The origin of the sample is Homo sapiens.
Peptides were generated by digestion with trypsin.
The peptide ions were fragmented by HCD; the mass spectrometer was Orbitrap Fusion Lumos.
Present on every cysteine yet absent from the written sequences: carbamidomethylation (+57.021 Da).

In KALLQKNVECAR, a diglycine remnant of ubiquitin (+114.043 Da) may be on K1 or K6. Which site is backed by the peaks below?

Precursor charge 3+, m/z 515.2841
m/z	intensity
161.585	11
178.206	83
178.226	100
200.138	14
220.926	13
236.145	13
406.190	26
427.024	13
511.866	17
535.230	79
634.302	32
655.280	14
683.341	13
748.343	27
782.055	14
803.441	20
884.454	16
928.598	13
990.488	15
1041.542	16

The site is K6: KALLQK(gg)NVECAR. For b2 at 200.138 and y7 at 990.488, K6 gives a match and placement on K1 gives none.

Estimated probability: 0.90
Also possible: K(gg)ALLQKNVECAR 0.05
Assigned peaks for the first candidate: 406.190 -> y3, 535.230 -> y4, 634.302 -> y5, 748.343 -> y6, 990.488 -> y7, 200.138 -> b2